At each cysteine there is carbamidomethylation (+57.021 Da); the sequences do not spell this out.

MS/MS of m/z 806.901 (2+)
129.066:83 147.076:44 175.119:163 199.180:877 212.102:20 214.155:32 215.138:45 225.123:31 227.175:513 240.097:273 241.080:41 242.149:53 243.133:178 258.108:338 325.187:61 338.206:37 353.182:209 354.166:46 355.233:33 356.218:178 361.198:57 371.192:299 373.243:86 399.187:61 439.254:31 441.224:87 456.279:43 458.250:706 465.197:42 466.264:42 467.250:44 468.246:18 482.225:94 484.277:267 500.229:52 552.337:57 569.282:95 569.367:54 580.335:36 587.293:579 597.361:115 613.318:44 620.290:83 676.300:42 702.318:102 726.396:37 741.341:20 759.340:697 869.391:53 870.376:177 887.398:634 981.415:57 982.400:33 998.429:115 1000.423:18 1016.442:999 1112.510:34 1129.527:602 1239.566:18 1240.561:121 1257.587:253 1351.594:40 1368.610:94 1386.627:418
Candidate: LIEQLEQGDEPWR [0.99]
PTMs: none
Calculated monoisotopic mass: 1611.7893 Da
Intensity explained: 90%
Backbone bonds with an ion: 11 of 12
Protein match: Zinc finger protein 169 (ZNF169, Q14929)
Residues: 62-74
Assigned peaks:
ion	m/z
y1	175.12
a2	199.18
int(QL-CO)	214.16
int(IE-CO)	215.14
int(IE-H2O)	225.12
b2	227.18
int(EQ-H2O)	240.10
int(QL)	242.15
int(IE)	243.13
int(EQ)	258.11
b3-H2O	338.21
int(IEQ-H2O)	353.18
b3	356.22
y2	361.20
int(IEQ)	371.19
y3-NH3	441.22
a4	456.28
y3	458.25
b4-H2O	466.26
b4-NH3	467.25
b4	484.28
y4-H2O	569.28
a5	569.37
b5-NH3	580.34
y4	587.29
b5	597.36
y10-H2O(2+)	620.29
y5	702.32
b6	726.40
y6	759.34
y7-H2O	869.39
y7-NH3	870.38
y7	887.40
y8-H2O	998.43
y8	1016.44
y9	1129.53
y10-H2O	1239.57
y10-NH3	1240.56
y10	1257.59
y11-H2O	1368.61
y11	1386.63

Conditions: The analysed material came from Homo sapiens. The peptides result from digestion with trypsin. Fragmentation: HCD.